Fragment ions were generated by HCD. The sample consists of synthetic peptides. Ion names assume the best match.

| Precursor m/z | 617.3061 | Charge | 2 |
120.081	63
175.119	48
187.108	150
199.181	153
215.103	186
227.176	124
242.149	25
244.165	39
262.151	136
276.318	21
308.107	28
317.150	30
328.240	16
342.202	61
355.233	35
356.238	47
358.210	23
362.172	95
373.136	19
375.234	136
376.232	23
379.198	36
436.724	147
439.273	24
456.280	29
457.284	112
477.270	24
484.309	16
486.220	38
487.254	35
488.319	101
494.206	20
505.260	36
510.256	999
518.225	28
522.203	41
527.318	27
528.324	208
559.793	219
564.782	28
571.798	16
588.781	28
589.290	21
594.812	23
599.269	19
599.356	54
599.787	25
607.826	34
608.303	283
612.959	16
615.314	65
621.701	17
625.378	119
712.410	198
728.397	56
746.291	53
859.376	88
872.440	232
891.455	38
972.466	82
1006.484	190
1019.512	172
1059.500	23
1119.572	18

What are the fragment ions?
  120.081 Imm-F
  175.119 y1
  187.108 a2
  215.103 b2
  262.151 y2
  308.107 internal FC(+57.02)
  358.210 y3-NH3
  362.172 b3
  375.234 y3
  436.724 y7++
  488.319 y4
  494.206 a4
  510.256 y8++
  522.203 b4
  559.793 y9++
  608.303 precursor-H2O++
  625.378 y5
  712.410 y6
  746.291 b6
  859.376 b7
  872.440 y7
  972.466 b8
  1019.512 y8
  1059.500 b9

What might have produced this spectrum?
DVFC(+57.02)SHLLSR (very high, 99%)
Probably mixed in: LLDYLQENPK/2 at m/z 616.83, with b2 227.176, y2 244.165, b3 342.202, y4 487.254, y5 615.314, y6 728.397, y7 891.455, y8 1006.484, y9 1119.572